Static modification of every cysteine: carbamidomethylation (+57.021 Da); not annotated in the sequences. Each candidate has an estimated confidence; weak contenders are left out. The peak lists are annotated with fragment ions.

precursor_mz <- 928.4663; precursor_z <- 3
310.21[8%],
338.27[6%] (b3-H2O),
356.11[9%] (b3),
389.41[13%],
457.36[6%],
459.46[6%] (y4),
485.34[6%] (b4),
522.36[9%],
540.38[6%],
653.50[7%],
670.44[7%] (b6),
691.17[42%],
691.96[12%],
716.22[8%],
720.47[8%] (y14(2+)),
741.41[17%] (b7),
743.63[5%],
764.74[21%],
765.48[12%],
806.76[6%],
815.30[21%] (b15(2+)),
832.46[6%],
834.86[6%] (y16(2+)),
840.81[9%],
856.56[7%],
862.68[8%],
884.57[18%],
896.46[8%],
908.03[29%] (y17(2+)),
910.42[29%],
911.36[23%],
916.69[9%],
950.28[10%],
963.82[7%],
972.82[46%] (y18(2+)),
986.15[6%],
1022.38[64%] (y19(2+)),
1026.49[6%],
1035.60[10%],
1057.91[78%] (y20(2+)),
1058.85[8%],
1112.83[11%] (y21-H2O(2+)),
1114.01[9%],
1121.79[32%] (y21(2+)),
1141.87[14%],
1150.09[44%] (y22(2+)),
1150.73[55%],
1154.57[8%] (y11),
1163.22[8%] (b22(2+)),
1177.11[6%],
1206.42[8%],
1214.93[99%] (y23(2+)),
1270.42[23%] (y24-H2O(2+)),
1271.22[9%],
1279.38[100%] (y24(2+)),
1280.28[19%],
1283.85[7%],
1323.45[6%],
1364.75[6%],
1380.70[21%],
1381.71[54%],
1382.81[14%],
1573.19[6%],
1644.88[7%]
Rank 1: (+26.02)-SLEEGQAVEFEVVEGDRGPQAANVVK
Confidence: uncertain, 60%
Other possibilities: something else (uncertain, 40%)
Neutral mass: 2782.377 Da

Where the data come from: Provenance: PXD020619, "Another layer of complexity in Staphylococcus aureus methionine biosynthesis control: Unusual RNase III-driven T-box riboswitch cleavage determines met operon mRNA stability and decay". The sample was obtained from Staphylococcus aureus subsp. aureus str. Newman. Enzymatic digestion was performed using trypsin. Low-resolution MS/MS; allow 0.5 m/z on fragment masses.